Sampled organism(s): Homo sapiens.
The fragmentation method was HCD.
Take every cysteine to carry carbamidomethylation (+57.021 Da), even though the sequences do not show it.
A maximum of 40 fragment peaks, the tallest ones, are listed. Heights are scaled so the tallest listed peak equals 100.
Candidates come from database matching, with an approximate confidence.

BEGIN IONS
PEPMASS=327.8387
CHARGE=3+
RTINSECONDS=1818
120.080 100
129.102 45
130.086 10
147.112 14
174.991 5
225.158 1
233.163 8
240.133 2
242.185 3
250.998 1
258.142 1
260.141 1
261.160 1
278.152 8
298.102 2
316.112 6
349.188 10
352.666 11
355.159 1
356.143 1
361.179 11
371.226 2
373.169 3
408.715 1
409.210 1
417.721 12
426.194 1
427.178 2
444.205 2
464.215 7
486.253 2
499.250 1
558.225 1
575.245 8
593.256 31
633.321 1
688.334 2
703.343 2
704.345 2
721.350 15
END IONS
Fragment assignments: 147.112 y1 +K, 278.152 y2 +M, 349.188 y3 +A, 464.215 y4 +D, 593.256 y5 +E, 721.350 y6 +K, 361.179 y6 2+, 417.721 y7 2+ +L, 261.160 b2 +FL, 633.321 b5 +KED, 129.102 y1-H2O, 130.086 y1-NH3, 260.141 y2-H2O, 575.245 y5-H2O, 703.343 y6-H2O, 352.666 y6-NH3 2+, 408.715 y7-H2O 2+, 409.210 y7-NH3 2+, 233.163 a2, 240.133 int KE-H2O, 242.185 int LK, 258.142 int KE, 298.102 int EDA-H2O, 316.112 int EDA, 355.159 int KED-H2O, 371.226 int LKE, 373.169 int KED, 444.205 int KEDA, 486.253 int LKED, 120.080 Imm-F
Peptide call: FLKEDAMK 0.99
Modifications: none | Explained intensity: 95% | Species: Homo sapiens | Measured neutral mass: 980.494 Da | Residues whose order the peaks leave open: none